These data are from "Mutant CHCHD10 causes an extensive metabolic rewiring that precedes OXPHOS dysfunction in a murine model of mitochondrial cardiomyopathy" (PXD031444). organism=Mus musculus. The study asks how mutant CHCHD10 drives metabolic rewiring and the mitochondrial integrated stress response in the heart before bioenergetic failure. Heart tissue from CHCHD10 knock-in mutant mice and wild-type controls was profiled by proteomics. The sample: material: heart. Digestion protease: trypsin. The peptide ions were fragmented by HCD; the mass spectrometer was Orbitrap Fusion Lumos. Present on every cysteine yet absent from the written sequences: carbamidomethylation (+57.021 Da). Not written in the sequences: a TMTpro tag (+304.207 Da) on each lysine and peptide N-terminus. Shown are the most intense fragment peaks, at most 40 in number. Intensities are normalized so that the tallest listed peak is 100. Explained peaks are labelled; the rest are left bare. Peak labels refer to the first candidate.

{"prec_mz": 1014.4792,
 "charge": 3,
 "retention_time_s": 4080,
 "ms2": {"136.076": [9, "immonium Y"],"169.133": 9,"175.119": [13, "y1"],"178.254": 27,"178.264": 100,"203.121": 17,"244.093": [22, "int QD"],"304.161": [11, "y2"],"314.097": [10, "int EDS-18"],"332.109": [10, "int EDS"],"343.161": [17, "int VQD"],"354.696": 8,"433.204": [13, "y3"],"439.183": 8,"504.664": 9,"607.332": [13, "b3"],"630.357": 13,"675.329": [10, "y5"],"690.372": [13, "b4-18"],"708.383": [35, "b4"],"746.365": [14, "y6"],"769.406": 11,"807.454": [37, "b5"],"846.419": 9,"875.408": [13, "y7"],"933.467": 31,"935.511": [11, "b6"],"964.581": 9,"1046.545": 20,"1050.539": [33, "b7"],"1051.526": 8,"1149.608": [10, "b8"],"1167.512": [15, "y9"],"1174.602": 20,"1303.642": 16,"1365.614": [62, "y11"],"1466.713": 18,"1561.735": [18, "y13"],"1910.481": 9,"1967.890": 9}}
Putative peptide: TSNTVQDVEDSPVPTYEEALEEER, very likely
Calculated monoisotopic mass: 3040.4321 Da
Share of listed intensity explained: 53%
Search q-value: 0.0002
Protein match: Isoform 3 of Titin (Ttn, A2ASS6-3)
Taxon: Mus musculus
Observed mass: 3040.416 Da
Order not shown by the fragments: T1-N3, E9-S11, P12-V13, P14-T15, Y16-E17, L20-E21